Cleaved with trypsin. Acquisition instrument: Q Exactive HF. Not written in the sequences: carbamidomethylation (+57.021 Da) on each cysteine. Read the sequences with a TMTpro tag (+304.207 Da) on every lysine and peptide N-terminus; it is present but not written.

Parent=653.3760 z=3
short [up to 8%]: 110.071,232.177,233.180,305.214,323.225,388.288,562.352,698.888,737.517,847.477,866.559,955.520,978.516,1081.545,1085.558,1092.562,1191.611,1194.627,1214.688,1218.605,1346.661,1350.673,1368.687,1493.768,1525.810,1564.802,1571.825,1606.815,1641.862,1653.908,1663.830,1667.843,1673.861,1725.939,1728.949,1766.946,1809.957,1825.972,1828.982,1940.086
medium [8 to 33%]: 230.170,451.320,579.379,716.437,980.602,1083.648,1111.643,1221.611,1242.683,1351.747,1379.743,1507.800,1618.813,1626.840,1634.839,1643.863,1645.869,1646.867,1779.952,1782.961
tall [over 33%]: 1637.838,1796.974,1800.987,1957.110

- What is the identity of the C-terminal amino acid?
  The residue is lysine (K).

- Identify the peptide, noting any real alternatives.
  KENMMHQK (99%)

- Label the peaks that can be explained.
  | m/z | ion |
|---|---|
| 110.071 | imm H |
| 305.214 | cleaved tag |
| 451.320 | y1 |
| 562.352 | y2-NH3 |
| 579.379 | y2 |
| 716.437 | y3 |
| 737.517 | b1 |
| 847.477 | y4 |
| 866.559 | b2 |
| 978.516 | y5 |
| 980.602 | b3 |
| 1083.648 | a4 |
| 1092.562 | y6 |
| 1111.643 | b4 |
| 1214.688 | a5 |
| 1221.611 | y7 |
| 1242.683 | b5 |
| 1351.747 | a6 |
| 1379.743 | b6 |
| 1507.800 | b7 |

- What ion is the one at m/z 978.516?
  That peak, m/z 978.516, is y5: the last 5 residues (MMHQK), charge 1+.

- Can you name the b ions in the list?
  b1, b2, b3, b4, b5, b6 and b7.

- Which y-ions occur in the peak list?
  y1, y2, y3, y4, y5, y6 and y7.